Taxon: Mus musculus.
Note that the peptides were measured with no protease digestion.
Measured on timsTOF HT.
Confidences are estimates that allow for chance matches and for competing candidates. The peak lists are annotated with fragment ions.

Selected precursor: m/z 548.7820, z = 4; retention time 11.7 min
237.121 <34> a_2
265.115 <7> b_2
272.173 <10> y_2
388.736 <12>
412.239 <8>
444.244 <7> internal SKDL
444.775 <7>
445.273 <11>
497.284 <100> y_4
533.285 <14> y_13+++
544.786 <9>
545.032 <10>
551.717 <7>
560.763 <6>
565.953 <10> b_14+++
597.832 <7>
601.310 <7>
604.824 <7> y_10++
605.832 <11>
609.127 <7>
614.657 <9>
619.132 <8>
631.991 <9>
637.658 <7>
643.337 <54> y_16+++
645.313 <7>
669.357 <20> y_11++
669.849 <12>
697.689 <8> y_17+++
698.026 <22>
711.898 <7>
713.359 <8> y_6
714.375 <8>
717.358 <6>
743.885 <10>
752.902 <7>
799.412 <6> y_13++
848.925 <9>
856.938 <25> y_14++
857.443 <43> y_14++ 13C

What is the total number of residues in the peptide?
The peptide is 18 residues long.

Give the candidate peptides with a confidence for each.
TYSKDLFERKPNSEPQPR
Estimated probability: 99%

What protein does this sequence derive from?
Receptor-type tyrosine-protein phosphatase N2 (Ptprn2, P80560), residues 437 to 454.

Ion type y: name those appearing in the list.
y2, y4, y6, y10, y11, y13, y14, y16 and y17.